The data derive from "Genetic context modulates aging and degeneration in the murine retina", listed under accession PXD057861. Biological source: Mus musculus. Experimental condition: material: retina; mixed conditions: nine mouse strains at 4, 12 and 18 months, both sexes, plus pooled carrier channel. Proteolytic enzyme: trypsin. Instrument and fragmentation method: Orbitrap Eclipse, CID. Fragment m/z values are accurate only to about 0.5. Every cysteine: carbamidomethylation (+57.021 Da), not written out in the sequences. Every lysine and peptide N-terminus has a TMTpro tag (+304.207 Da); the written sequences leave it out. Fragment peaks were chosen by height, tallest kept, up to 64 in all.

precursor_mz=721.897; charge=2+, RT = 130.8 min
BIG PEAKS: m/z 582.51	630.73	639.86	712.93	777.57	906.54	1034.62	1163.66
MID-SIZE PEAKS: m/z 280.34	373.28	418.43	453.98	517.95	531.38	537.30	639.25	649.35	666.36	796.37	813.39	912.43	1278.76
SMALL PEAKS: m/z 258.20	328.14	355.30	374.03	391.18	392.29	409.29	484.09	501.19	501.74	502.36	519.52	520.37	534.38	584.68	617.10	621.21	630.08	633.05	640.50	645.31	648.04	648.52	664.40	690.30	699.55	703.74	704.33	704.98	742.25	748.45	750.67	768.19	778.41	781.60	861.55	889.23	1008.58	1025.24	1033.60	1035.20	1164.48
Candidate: LIVFEQENF [near certain, 99%]
Theoretical neutral mass: 1441.7778 Da | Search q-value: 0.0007 | Species: Mus musculus | Neutral mass: 1441.779 Da | Peptide ends: one end was not made by the enzyme
Matched peaks: 280.34 -> y2, 391.18 -> y3-18, 392.29 -> y3-17, 409.29 -> y3, 418.43 -> b1, 531.38 -> b2, 537.30 -> y4, 649.35 -> y5-17, 666.36 -> y5, 712.93 -> parent-18^2, 777.57 -> b4, 778.41 -> b4+i, 796.37 -> y6-17, 813.39 -> y6, 906.54 -> b5, 912.43 -> y7, 1008.58 -> y8-17, 1034.62 -> b6, 1163.66 -> b7, 1164.48 -> b7+i